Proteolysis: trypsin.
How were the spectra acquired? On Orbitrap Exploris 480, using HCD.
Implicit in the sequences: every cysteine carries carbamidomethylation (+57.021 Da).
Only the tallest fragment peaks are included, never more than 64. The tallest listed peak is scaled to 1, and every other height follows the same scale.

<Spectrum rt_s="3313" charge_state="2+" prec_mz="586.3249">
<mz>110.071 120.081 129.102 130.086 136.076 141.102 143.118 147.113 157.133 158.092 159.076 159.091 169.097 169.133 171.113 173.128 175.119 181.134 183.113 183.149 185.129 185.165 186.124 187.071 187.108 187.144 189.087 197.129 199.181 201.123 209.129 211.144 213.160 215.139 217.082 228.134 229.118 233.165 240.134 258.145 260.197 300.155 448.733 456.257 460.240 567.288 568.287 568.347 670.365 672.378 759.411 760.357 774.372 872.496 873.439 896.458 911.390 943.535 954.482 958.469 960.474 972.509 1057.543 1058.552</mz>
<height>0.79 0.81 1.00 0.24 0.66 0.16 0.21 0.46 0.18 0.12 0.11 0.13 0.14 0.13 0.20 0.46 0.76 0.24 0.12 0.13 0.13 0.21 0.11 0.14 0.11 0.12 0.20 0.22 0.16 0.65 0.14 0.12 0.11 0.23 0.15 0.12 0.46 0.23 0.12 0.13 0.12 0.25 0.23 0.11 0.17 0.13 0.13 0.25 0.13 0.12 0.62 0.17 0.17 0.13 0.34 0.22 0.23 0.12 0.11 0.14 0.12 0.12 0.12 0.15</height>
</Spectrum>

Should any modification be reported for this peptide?
No modifications to list.

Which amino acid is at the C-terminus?
R, that is, arginine.

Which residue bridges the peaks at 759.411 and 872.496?
Measured gap 113.085 versus residue mass 113.084: a match to leucine or isoleucine (L/I).

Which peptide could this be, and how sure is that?
LDAISNALQAR (0.99)

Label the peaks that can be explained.
158.092 (y1-NH3) | 175.119 (y1) | 201.123 (a2) | 229.118 (b2) | 300.155 (b3) | 672.378 (y6) | 759.411 (y7) | 872.496 (y8) | 943.535 (y9) | 1058.552 (y10)

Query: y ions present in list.
y1, y6, y7, y8, y9 and y10.

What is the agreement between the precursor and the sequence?
The calculated value is m/z 586.3251, and the resulting error is -0.4 ppm.